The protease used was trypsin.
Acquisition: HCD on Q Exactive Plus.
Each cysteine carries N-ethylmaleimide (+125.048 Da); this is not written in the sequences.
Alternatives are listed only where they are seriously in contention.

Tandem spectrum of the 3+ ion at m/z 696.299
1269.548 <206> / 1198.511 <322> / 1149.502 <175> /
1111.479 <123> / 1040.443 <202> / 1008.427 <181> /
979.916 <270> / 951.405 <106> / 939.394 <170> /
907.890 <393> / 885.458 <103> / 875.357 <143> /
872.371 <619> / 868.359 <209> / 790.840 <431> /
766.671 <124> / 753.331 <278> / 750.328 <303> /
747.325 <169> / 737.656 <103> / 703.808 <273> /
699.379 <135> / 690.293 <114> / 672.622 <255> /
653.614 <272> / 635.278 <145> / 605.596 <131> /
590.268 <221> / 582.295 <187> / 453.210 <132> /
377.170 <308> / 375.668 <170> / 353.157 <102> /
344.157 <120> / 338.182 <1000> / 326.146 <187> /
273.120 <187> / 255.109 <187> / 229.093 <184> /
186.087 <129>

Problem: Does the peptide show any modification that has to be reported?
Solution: None to report.

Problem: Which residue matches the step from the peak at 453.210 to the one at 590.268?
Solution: They sit 137.058 apart, and that matches histidine (H) (residue mass 137.059).

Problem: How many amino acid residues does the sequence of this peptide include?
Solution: 20 residues.

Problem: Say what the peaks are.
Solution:
mz,ion
338.182,y2 +YR
453.210,y3 +D
590.268,y4 +H
753.331,y5 +Y
377.170,y5++
868.359,y6 +D
939.394,y7 +A
1040.443,y8 +T
1111.479,y9 +A
1198.511,y10 +S
1269.548,y11 +A
635.278,y11++
703.808,y12++ +H
747.325,y13++ +S
790.840,y14++ +S
872.371,y15++ +Y
907.890,y16++ +A
951.405,y17++ +S
979.916,y18++ +G
653.614,y18+++
1008.427,y19++ +G
672.622,y19+++
186.087,b3 +AGG
273.120,b4 +S
344.157,b5 +A
875.357,b18++
255.109,b4-H2O
326.146,b5-H2O
690.293,p-H2O+++

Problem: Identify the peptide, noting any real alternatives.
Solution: AGGSAYSSHASATADYHDYR
Confidence: 0.99